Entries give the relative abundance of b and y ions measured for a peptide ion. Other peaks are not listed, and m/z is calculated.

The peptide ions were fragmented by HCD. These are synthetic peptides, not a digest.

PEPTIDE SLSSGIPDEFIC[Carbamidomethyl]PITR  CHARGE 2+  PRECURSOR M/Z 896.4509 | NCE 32
175.119 3 y1
201.123 6 b2
276.167 1 y2
288.155 2 b3
432.209 8 b5
486.303 8 y4
545.293 3 b6
624.308 6 y10++
646.334 10 y5
759.418 5 y6
906.487 7 y7
1035.529 13 y8
1150.556 4 y9
1247.609 100 y10
1360.693 2 y11
1417.714 3 y12
1504.746 1 y13
1591.778 1 y14

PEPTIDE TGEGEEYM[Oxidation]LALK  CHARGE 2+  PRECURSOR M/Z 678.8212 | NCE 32
147.113 32 y1
159.076 100 b2
260.197 31 y2
288.119 34 b3
331.234 34 y3
345.140 10 b4
377.712 2 y6++
444.318 28 y4
474.183 6 b5
591.353 25 y5
603.226 3 b6
628.297 1 y11++
754.417 45 y6
766.289 2 b7
883.459 44 y7
913.324 2 b8
1012.502 14 y8
1026.408 1 b9
1069.523 58 y9
1097.446 1 b10
1198.566 9 y10
1255.588 6 y11

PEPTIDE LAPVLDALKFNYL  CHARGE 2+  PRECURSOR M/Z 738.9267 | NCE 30
132.102 10 y1
185.128 44 b2
282.181 31 b3
295.165 53 y2
381.250 31 b4
399.231 6 y6++
494.334 10 b5
609.361 48 b6
646.866 100 y11++
680.398 11 b7
684.372 54 y5
793.482 7 b8
797.456 33 y6
868.493 36 y7
983.520 66 y8
1068.645 9 b10
1096.604 85 y9
1182.688 15 b11
1195.672 18 y10
1292.725 23 y11

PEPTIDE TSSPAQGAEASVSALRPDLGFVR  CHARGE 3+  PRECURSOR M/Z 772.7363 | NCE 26
175.119 1 y1
189.087 6 b2
276.119 3 b3
444.209 3 b5
572.267 4 b6
591.361 9 y5
615.851 4 y11++
665.385 3 y12++
700.326 1 b8
708.902 9 y13++
744.420 16 y14++
803.441 3 y7
808.941 19 y15++
844.460 19 y16++
872.971 100 y17++
937.000 50 y18++
972.518 21 y19++
1021.045 51 y20++
1064.561 13 y21++

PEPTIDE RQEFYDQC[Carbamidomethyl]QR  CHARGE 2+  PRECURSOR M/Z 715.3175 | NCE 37
175.119 41 y1
285.167 7 b2
303.178 7 y2
414.210 20 b3
420.188 2 b6++
463.208 7 y3
561.278 20 b4
591.267 100 y4
628.262 3 b9++
706.294 14 y5
724.341 23 b5
839.368 95 b6
869.357 9 y6
967.427 22 b7
1016.425 24 y7
1127.458 13 b8
1145.468 20 y8
1255.516 9 b9
1273.527 26 y9